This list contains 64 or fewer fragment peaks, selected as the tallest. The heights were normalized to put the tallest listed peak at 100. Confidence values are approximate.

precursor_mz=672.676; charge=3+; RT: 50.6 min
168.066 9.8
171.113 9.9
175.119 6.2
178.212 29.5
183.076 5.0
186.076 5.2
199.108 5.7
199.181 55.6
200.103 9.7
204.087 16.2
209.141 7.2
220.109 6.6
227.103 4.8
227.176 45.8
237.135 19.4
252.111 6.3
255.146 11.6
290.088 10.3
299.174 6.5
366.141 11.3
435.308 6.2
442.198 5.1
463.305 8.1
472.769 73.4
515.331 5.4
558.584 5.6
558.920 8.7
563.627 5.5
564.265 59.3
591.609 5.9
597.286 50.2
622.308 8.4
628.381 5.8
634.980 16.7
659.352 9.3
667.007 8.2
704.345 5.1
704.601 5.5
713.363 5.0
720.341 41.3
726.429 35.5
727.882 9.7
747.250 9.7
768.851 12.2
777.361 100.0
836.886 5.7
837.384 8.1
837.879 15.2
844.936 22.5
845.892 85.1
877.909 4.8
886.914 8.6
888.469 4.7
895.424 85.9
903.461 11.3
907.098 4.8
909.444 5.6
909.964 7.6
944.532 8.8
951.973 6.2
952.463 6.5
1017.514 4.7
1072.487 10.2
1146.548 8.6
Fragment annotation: a2+ (199.18), internal-VH-CO (209.14), b2+ (227.18), internal-VH (237.14), internal-HN (252.11), a4+ (435.31), b4+ (463.31), y8++ (472.77), y4+ (515.33), y14+++ (564.27), y15+++ (597.29), y16+++ (634.98), prec-NH3+++ (667.01), y12++ (720.34), y13-NH3++ (768.85), y13++ (777.36), y14-H2O++ (836.89), y14-NH3++ (837.38), y14-NH3++ isotope (837.88), y14++ (845.89), b15-NH3++ (877.91), y15-NH3++ (886.91), y15++ (895.42), y8+ (944.53), y16++ (951.97), b9+ (1072.49)
Best match: LIVHNGYC(+57.02)DGRSERNLL [probable]
Elemental formula: C85H138N28O27S
Theoretical neutral mass: 2015.0007 Da
Share of listed intensity explained: 68%
Bond coverage: 7 of 16
Observed mass: 2015.006 Da

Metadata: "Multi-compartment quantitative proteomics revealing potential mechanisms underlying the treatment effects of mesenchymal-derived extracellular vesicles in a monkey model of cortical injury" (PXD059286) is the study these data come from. The sample was prepared from Macaca mulatta. Experimental condition: material: depleted plasma; health: cortical injury of primary motor cortex; time: 14 days after injury (before second infusion). Protein cleavage by trypsin. The measurements used Orbitrap Fusion Lumos as the mass spectrometer and HCD for fragmentation.